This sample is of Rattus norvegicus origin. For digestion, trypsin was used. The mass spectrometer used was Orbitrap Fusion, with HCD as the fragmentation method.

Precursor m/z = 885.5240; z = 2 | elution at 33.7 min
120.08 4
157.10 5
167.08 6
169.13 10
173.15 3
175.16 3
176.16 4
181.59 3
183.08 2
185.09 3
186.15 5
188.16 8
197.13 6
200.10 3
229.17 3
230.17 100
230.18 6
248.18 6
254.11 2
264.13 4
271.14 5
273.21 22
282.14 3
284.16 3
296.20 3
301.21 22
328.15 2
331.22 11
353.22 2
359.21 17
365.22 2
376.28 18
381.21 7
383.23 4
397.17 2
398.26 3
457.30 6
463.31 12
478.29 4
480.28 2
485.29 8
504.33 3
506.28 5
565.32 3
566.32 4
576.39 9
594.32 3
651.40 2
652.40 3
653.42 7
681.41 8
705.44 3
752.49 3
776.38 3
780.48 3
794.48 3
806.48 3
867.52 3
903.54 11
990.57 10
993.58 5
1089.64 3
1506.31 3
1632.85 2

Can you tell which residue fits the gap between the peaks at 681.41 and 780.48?
The peaks are 99.07 apart, matching valine (V) with residue mass 99.07.

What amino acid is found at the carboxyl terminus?
Lysine (K).

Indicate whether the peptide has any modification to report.
Yes, this peptide has a TMT 6/10/11-plex tag on the N-terminus and a TMT 6/10/11-plex tag on K13.

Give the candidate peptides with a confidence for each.
(+229.16)-APSPVVSPTELSK(+229.16)
Assignment confidence: 99%
Other possibilities: n/a

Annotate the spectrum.
  230.17 whole tag
  264.13 int. PSP-H2O
  273.21 a1
  282.14 int. PSP
  284.16 int. SPV
  296.20 int. PVV
  301.21 b1
  328.15 int. PTE
  376.28 y1
  381.21 int. PSPV
  383.23 int. SPVV
  398.26 b2
  457.30 a3
  463.31 y2
  480.28 int. PSPVV
  485.29 b3
  576.39 y3
  653.42 a5
  681.41 b5
  705.44 y4
  752.49 a6
  780.48 b6
  806.48 y5
  867.52 b7
  903.54 y6
  990.57 y7
  1089.64 y8

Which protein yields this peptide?
SH3 and multiple ankyrin repeat domains protein 2 (Shank2, Q9QX74), residues 1332 to 1344; the same sequence is also encoded elsewhere (other genes: 1).

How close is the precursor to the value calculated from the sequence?
The calculated m/z comes out at 885.5243, for an error of -0.3 ppm.